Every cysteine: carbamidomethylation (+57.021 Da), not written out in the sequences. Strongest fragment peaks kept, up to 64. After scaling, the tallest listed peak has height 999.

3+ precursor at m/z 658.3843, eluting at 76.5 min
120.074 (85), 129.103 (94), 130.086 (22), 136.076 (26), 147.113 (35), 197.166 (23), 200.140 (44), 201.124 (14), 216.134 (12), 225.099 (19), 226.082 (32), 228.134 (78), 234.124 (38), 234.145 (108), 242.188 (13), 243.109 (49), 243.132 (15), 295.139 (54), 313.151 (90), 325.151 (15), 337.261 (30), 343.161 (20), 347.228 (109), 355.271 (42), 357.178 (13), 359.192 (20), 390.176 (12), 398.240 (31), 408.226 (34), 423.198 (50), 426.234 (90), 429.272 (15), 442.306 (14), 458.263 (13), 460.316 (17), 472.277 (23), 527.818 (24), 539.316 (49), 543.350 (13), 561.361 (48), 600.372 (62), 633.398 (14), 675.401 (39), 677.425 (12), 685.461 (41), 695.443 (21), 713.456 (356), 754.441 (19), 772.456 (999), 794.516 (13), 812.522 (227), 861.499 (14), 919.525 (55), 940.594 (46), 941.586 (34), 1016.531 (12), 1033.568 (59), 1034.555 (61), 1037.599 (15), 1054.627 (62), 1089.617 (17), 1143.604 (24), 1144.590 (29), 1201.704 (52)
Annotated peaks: 147.113 y1 +K; 234.145 y2 +S; 347.228 y3 +I; 460.316 y4 +I; 561.361 y5 +T; 675.401 y6 +N; 772.456 y7 +P; 919.525 y8 +F; 1033.568 y9 +N; 242.188 b2 +KL; 355.271 b3 +L; 442.306 b4 +S; 543.350 b5 +T; 600.372 b6 +G; 713.456 b7 +L; 812.522 b8 +V; 1054.627 b10 +QN; 527.818 b10 2+; 1201.704 b11 +F; 129.103 y1-H2O; 130.086 y1-NH3; 216.134 y2-H2O; 754.441 y7-H2O; 1144.590 y10-NH3; 337.261 b3-H2O; 695.443 b7-H2O; 794.516 b8-H2O; 1037.599 b10-NH3; 861.499 b16-H2O 2+; 685.461 a7; 200.140 int(VQ-CO); 201.124 int(LS); 228.134 int(VQ); 243.109 int(QN); 295.139 int(PNT-H2O); 313.151 int(PNT); 359.192 int(LSTG); 390.176 int(QNF); 398.240 int(GLVQ); 426.234 int(PNTI); 539.316 int(PNTII)
Peptide: KLLSTGLVQNFPNTIISK (firm, 99%)
Elemental formula: C90H153N23O26
Precursor mass error: -2.3 ppm
Intensity explained: 83%
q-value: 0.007
Protein's organism: Plasmodium falciparum
Neutral mass: 1972.131 Da
Cleavage: one end was not made by the enzyme

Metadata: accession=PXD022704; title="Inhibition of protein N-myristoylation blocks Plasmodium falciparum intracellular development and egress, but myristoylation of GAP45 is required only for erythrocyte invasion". Sample source (organism): Plasmodium falciparum 3D7. Recorded for this sample: strain: 3D7; material: schizont-stage parasites (saponin-lysed infected erythrocytes); treatment: vehicle (DMSO); time: 11 hours labelling, 34 to 45 hours post-invasion; medium: RPMI 1640 with Albumax II; extract: YnMyr-labelled proteins, neutravidin enriched. The proteins had been digested by trypsin. Mass spectrometer used: Q Exactive.